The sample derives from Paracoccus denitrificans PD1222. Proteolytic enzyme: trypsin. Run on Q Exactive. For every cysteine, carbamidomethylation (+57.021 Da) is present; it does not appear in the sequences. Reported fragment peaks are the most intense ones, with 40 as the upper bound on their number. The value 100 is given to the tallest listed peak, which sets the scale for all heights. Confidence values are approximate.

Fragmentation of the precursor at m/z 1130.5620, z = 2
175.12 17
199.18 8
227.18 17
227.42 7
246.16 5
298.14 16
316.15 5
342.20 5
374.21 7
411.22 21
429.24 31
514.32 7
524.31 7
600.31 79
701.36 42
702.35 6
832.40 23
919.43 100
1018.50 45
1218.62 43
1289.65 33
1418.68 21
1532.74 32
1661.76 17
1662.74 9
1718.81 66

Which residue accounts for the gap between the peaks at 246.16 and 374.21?
Peak-to-peak difference 128.05; matches glutamine (Q), residue mass 128.06.

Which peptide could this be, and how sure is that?
LLDSIGENEASLVSMTPEQAR
Conf.: confident

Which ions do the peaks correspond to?
m/z 175.12: y1
m/z 199.18: a2
m/z 227.18: b2
m/z 246.16: y2
m/z 298.14: internal-LDS-H2O
m/z 316.15: internal-LDS
m/z 342.20: b3
m/z 374.21: y3
m/z 411.22: b4-H2O
m/z 429.24: b4
m/z 524.31: b5-H2O
m/z 600.31: y5
m/z 701.36: y6
m/z 832.40: y7
m/z 919.43: y8
m/z 1018.50: y9
m/z 1218.62: y11
m/z 1289.65: y12
m/z 1418.68: y13
m/z 1532.74: y14
m/z 1661.76: y15
m/z 1718.81: y16

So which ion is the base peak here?
Ion: y8. m/z: 919.43. Corresponds to the last 8 residues (SMTPEQAR), charge 1+.